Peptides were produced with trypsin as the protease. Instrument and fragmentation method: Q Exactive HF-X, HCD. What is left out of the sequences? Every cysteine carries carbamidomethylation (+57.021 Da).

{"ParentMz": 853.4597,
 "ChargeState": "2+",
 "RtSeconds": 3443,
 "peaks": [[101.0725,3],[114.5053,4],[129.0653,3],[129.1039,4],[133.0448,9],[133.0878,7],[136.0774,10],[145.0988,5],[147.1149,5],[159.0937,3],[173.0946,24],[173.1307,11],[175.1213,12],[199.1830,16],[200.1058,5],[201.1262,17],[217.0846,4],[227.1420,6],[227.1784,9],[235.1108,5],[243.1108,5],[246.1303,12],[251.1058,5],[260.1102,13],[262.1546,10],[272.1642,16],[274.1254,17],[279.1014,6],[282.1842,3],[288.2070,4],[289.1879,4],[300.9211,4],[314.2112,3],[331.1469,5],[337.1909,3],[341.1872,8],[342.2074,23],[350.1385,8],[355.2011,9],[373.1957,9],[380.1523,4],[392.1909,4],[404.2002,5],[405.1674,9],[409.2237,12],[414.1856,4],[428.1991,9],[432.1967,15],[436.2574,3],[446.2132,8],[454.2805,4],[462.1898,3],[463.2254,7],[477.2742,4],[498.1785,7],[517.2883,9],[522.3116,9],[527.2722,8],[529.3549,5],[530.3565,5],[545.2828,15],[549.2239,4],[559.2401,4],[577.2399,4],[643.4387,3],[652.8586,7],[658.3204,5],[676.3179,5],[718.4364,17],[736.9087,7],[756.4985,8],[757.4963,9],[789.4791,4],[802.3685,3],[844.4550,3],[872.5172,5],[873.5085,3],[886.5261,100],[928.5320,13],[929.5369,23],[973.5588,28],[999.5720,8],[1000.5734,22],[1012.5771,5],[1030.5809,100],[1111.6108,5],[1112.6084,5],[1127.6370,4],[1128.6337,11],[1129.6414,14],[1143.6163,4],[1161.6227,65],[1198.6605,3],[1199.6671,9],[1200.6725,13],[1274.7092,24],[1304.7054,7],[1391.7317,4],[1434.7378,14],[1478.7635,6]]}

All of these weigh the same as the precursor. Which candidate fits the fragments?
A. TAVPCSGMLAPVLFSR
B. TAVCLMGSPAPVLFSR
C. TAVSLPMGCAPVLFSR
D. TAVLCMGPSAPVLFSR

(B)
Series b and y, matched ions: 9 for A, 16 for B, 8 for C and 13 for D.

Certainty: fairly confident, 90%
Assignments: 175.1213 (y(1)), 262.1546 (y(2)), 409.2237 (y(3)), 522.3116 (y(4)), 718.4364 (y(6)), 789.4791 (y(7)), 886.5261 (y(8)), 973.5588 (y(9)), 1030.5809 (y(10)), 1161.6227 (y(11)), 1274.7092 (y(12)), 1434.7378 (y(13)), 173.0946 (b(2)), 272.1642 (b(3)), 432.1967 (b(4)), 545.2828 (b(5)), 676.3179 (b(6)), 1012.5771 (y(10)-H2O), 1143.6163 (y(11)-H2O), 414.1856 (b(4)-H2O), 527.2722 (b(5)-H2O), 658.3204 (b(6)-H2O), 802.3685 (b(8)-H2O), 145.0988 (a(2)), 404.2002 (a(4)), 517.2883 (a(5)), 844.4550 (parent-H2O++), 235.1108 (int FS), 246.1303 (int CL-CO), 260.1102 (int VC), 274.1254 (int CL), 331.1469 (int AVC), 373.1957 (int VCL), 405.1674 (int CLM), 462.1898 (int CLMG), 133.0448 (immonium C(cam))
Looks chimeric with: LLDYAQAGDNIGALLR (2+, m/z 851.97): 227.1784 (b(2)), 288.2070 (y(2)), 342.2074 (b(3)), 529.3549 (y(5)), 928.5320 (y(9)), 999.5720 (y(10)), 1127.6370 (y(11))